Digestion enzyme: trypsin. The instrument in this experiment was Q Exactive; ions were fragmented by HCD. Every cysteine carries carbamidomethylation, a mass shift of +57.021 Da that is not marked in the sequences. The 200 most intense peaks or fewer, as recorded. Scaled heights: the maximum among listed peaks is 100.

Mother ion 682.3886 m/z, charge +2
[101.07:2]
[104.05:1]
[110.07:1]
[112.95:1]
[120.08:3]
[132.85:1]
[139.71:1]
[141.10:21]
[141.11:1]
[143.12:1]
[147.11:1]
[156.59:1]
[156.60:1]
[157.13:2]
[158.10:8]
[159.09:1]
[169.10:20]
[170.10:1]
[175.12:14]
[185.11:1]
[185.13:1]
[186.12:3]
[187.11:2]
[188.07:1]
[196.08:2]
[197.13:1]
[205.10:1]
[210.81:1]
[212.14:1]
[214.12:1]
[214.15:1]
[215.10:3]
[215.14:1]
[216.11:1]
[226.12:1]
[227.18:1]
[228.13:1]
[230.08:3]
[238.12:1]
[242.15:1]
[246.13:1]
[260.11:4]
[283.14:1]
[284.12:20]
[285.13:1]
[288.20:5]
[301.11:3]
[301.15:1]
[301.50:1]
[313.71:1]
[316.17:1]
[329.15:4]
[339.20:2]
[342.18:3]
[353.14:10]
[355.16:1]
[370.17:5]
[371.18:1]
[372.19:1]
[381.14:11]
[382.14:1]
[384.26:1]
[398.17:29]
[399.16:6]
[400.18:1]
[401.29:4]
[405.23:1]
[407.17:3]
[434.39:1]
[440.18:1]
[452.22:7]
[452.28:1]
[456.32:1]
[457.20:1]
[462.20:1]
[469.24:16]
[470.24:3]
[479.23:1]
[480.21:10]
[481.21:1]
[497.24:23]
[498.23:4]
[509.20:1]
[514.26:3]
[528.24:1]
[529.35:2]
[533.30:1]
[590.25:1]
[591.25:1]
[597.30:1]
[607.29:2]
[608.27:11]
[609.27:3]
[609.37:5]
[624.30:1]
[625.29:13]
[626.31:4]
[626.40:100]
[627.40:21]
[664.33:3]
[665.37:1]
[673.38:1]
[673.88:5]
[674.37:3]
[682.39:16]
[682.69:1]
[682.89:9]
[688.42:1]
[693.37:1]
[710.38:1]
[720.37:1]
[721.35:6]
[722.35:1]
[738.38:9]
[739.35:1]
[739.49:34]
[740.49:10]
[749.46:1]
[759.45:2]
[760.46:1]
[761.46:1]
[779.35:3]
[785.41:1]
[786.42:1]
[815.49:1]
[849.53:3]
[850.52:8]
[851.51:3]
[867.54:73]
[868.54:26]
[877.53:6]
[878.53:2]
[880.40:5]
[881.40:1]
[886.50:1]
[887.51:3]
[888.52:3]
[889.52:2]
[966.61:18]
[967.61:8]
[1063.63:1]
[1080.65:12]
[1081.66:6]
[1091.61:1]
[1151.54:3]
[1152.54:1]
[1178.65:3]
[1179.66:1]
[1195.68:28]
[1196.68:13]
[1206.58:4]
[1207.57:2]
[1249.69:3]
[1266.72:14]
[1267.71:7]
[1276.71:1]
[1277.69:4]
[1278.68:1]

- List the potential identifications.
  PADNVQIPQLIR
How sure: almost certain
Runners-up: nothing close

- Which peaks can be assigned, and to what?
  - 175.12: y(1)
- 288.20: y(2)
- 401.29: y(3)
- 529.35: y(4)
- 626.40: y(5)
- 739.49: y(6)
- 867.54: y(7)
- 966.61: y(8)
- 1080.65: y(9)
- 1195.68: y(10)
- 1266.72: y(11)
- 169.10: b(2)
- 284.12: b(3)
- 398.17: b(4)
- 497.24: b(5)
- 625.29: b(6)
- 738.38: b(7)
- 384.26: y(3)-17
- 609.37: y(5)-17
- 850.52: y(7)-17
- 1063.63: y(9)-17
- 1178.65: y(10)-17
- 1249.69: y(11)-17
- 381.14: b(4)-17
- 479.23: b(5)-18
- 480.21: b(5)-17
- 607.29: b(6)-18
- 608.27: b(6)-17
- 720.37: b(7)-18
- 721.35: b(7)-17
- 141.10: a(2)
- 370.17: a(4)
- 469.24: a(5)
- 597.30: a(6)
- 710.38: a(7)
- 673.88: parent-17^2
- 682.39: parent^2
- 186.12: int(NV-28)
- 214.12: int(NV)
- 214.15: int(QI-28)
- 226.12: int(PQ)
- 227.18: int(LI)
- 228.13: int(VQ)
- 230.08: int(DN)
- 242.15: int(QI)
- 301.11: int(ADN)
- 329.15: int(DNV)
- 339.20: int(QIP)
- 342.18: int(NVQ)
- 400.18: int(ADNV)
- 457.20: int(DNVQ)
- 101.07: immonium Q
- 170.10: b(2) iso1
- 285.13: b(3) iso1
- 371.18: a(4) iso1
- 382.14: b(4)-17 iso1
- 470.24: a(5) iso1
- 481.21: b(5)-17 iso1
- 498.23: b(5) iso1
- 609.27: b(6)-17 iso1
- 627.40: y(5) iso1
- 682.89: parent^2 iso1
- 722.35: b(7)-17 iso1
- 740.49: y(6) iso1
- 851.51: y(7)-17 iso1
- 868.54: y(7) iso1
- 967.61: y(8) iso1
- 1081.66: y(9) iso1
- 1179.66: y(10)-17 iso1
- 1196.68: y(10) iso1
- 1267.71: y(11) iso1

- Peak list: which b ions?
  b2, b3, b4, b5, b6 and b7.

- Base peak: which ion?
  The annotation at m/z 626.40 is y(5), which stands for the last 5 residues (PQLIR), charge 1+.